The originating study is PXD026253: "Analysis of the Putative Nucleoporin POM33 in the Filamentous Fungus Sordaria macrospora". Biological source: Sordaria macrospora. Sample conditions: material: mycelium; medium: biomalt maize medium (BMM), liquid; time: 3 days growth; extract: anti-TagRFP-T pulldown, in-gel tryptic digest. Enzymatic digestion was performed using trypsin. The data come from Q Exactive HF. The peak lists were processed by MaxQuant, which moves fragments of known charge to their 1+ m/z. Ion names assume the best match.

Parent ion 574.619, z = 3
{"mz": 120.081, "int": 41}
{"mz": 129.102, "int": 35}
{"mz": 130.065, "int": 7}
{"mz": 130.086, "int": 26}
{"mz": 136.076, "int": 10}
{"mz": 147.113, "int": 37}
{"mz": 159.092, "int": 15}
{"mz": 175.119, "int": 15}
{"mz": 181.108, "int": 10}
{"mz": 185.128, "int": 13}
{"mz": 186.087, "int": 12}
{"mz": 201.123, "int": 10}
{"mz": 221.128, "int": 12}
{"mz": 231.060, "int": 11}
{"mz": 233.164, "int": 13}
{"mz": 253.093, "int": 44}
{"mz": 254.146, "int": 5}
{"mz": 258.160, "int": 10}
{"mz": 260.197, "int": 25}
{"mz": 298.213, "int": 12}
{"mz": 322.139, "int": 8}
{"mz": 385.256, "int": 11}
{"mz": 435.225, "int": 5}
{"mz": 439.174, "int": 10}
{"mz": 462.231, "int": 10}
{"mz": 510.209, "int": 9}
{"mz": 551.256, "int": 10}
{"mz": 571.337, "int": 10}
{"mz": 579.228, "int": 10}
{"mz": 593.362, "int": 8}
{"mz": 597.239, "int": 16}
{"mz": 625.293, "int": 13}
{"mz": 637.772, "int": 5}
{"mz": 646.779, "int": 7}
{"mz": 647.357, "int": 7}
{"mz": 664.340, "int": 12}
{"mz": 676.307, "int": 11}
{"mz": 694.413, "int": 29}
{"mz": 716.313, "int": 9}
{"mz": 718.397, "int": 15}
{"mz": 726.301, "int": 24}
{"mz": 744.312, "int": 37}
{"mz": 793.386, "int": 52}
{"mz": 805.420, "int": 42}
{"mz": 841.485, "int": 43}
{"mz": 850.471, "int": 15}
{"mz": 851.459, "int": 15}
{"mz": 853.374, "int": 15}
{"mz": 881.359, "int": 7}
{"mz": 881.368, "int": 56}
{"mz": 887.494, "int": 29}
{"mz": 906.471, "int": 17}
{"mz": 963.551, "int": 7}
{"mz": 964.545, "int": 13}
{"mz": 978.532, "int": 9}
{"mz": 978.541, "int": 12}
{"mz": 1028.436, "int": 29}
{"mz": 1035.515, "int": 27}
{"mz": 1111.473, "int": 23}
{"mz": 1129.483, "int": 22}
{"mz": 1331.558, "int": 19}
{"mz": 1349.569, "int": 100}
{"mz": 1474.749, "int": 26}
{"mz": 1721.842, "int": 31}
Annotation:
- imm(F), 120.081
- y1-H2O, 129.102
- y1-NH3, 130.086
- imm(Y), 136.076
- y1, 147.113
- imm(W), 159.092
- b2, 253.093
- y2, 260.197
- TYG internal, 322.139
- TYGL internal, 435.225
- b3, 439.174
- b4, 510.209
- b5-H2O, 579.228
- y5, 593.362
- b5, 597.239
- b10-H2O 2+, 637.772
- b10 2+, 646.779
- y6, 694.413
- a6, 716.313
- b6-H2O, 726.301
- b6, 744.312
- y7, 841.485
- a7, 853.374
- b7, 881.368
- y8, 978.541
- b8, 1028.436
- b9-H2O, 1111.473
- b9, 1129.483
- b11-H2O, 1331.558
- b11, 1349.569
- p, 1721.842
First choice: HDWASFHFTYGLIK
Confidence: secure, 99%
Close rivals: none
Mods: none | Elemental formula: C84H112N20O20 | Calculated mass: 1720.8362 Da | Intensity explained: 61% | Species: Sordaria macrospora | Observed mass: 1720.835 Da